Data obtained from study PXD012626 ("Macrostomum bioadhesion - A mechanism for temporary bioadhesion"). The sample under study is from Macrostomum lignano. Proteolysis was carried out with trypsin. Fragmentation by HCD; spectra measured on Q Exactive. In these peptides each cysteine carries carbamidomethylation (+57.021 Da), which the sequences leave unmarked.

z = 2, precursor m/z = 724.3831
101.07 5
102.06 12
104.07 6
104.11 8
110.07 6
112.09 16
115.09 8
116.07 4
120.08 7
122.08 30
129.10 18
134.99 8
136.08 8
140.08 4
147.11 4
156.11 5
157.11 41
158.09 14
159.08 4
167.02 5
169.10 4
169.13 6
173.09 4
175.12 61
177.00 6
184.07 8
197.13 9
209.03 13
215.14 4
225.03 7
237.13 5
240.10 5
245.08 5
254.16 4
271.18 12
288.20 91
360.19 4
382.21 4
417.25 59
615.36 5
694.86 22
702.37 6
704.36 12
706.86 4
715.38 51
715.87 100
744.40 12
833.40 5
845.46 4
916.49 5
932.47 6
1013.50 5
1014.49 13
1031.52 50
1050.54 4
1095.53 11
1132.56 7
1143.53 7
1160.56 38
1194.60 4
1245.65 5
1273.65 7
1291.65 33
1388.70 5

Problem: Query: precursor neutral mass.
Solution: 1446.752 Da [(m/z − 1.00728) × 2].

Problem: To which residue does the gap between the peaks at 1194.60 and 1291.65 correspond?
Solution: The gap comes to 97.05. The residue that fits is proline (P), residue mass 97.05.

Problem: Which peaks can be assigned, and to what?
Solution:
mz,ion
175.12,y1 +R
288.20,y2 +L
417.25,y3 +E
704.36,y6 +TAD
833.40,y7 +E
932.47,y8 +V
1095.53,y9 +Y
1194.60,y10 +V
1291.65,y11 +P
254.16,b2 +RP
615.36,b5 +VYV
744.40,b6 +E
845.46,b7 +T
916.49,b8 +A
1031.52,b9 +D
1160.56,b10 +E
1273.65,b11 +L
157.11,y1-H2O
158.09,y1-NH3
271.18,y2-NH3
237.13,b2-NH3
1013.50,b9-H2O
1014.49,b9-NH3
1143.53,b10-NH3
1132.56,a10
1245.65,a11
715.38,parent-H2O(2+)
715.87,parent-NH3(2+)
169.13,int PV-CO
173.09,int TA
197.13,int PV
245.08,int DE
360.19,int PVY
102.06,immonium E
112.09,immonium R-NH3
136.08,immonium Y

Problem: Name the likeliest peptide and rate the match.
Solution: RPVYVETADELR - almost certain

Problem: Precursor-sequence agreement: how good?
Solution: The calculated m/z comes out at 724.3806, for an error of +3.4 ppm.

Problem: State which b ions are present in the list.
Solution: b2, b5, b6, b7, b8, b9, b10 and b11.